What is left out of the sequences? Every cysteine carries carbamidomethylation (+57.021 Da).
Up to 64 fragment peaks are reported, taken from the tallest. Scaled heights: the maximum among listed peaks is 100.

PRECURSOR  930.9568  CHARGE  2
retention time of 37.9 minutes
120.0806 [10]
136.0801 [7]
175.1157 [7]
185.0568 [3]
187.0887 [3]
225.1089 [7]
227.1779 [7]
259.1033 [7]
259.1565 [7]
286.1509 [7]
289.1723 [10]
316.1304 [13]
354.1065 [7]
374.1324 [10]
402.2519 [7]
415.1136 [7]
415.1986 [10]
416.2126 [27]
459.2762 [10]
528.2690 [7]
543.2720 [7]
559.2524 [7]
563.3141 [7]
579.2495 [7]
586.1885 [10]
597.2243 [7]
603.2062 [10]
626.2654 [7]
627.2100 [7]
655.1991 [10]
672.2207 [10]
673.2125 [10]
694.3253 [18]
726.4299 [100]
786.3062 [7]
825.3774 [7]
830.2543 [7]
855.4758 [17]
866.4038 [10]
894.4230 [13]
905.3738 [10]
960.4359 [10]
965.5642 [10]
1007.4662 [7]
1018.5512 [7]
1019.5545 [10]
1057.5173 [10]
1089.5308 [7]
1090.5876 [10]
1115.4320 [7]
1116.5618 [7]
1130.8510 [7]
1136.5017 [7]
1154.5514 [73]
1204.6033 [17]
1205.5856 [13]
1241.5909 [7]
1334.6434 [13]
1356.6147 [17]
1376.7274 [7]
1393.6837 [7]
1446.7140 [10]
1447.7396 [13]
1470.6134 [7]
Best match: VWELEDAYEPGIGIGGR
Match probability: 99%
Alternatives: none close
Modifications: none | Elemental formula: C84H125N21O27 | Calculated mass: 1859.9054 Da | Cleavages seen: 9 of 16 | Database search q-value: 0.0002 | Measured neutral mass: 1859.899 Da
Annotation: 726.43 is y8; 855.48 is y9; 1204.60 is y12; 415.20 is b3; 459.28 is y5; 1446.71 is y14; 175.12 is y1; 286.15 is b2; 402.25 is y4; 825.38 is b7-H2O; 1018.55 is y10

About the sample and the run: Sample organism: Actinidia chinensis. Sample details: material: extracellular vesicles from pollen; treatment: germinated pollen; medium: germination medium (10% sucrose, boric acid, calcium nitrate). For digestion, trypsin was used. Recorded on TripleTOF 6600.